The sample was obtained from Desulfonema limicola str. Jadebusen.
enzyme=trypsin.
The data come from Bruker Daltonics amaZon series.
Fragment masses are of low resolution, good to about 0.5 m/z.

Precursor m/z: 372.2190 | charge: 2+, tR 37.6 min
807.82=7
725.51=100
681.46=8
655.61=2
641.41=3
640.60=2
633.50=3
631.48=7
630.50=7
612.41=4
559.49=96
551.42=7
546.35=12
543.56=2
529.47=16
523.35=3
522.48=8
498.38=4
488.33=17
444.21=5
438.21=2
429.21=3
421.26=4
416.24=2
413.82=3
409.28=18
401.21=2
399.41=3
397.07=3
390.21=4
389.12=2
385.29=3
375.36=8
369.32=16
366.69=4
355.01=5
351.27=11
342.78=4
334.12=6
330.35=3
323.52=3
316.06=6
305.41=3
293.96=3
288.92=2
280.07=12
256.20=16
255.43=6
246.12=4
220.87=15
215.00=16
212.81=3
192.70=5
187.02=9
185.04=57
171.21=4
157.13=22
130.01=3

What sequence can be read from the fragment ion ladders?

The uncharged mass of the precursor at m/z 372.2190 (2+) is 742.423 Da.

Stepping through the y ions from the C-terminus, beginning from water plus a proton (19.018):
y2 246.12: +227.10 = tentatively A + R, or K/Q + V, or L/I + N, order unknown
y3 375.36: +129.24 = E
y4 488.33: +112.97 = L/I
y5 559.49: +71.16 = A
y6 630.50: +71.01 = A
Step from the final y ion to the whole peptide (MH+): 112.93 = L/I

Starting from a proton (1.007), the b series reads from the N-terminus:
b2 185.04: +184.03 = tentatively A + L/I, or P + S, order unknown
b3 256.20: +71.16 = A
b4 369.32: +113.12 = L/I
b5 498.38: +129.06 = E
Difference between MH+ less water and the last b ion: 227.04 = tentatively A + R, or K/Q + V, or L/I + N, order unknown

That gives LAALE(227.10 Da); these steps do not settle the rest. Any L could be I.

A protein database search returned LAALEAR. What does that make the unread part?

227.10 = AR (calculated 227.138)
Its calculated mass is 742.434 Da, and the precursor gives 742.423.

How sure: 95%
Peak assignments: 246.12: y2 +AR; 375.36: y3 +E; 488.33: y4 +L; 559.49: y5 +A; 630.50: y6 +A; 185.04: b2 +LA; 256.20: b3 +A; 369.32: b4 +L; 498.38: b5 +E; 612.41: y6-H2O; 351.27: b4-H2O; 551.42: b6-H2O; 157.13: a2 or y1-H2O